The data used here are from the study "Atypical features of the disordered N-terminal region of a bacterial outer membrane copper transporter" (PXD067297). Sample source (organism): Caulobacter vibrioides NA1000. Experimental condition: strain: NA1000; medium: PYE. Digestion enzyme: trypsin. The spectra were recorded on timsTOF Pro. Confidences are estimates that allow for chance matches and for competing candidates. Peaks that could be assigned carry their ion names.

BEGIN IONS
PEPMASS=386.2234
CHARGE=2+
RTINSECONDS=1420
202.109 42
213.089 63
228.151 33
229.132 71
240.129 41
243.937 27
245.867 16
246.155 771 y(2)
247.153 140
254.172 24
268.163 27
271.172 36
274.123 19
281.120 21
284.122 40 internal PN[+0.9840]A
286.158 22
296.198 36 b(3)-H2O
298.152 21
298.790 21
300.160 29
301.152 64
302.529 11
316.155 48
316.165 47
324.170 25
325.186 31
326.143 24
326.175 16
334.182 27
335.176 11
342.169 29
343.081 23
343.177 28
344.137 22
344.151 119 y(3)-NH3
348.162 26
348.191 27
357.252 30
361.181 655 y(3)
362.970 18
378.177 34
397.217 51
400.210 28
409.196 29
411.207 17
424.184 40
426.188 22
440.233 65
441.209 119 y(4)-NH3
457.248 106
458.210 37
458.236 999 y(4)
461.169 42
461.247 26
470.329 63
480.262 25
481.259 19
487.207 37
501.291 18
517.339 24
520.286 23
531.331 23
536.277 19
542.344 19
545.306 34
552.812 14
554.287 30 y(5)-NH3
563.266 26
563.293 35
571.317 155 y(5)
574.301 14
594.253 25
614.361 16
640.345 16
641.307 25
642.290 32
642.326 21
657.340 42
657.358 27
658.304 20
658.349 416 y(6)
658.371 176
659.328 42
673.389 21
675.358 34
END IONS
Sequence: ISLPN[+0.9840]AR - 99%
Modifications: deamidation on N5; Formula: C33H58N10O11; Error: +4.7 ppm; Protein: ATP-dependent Clp protease proteolytic subunit (clpP, B8GX16); Protein positions: 121-127; Taxon: Caulobacter vibrioides; Observed mass: 770.432 Da; Stretches of unproven order: A6-R7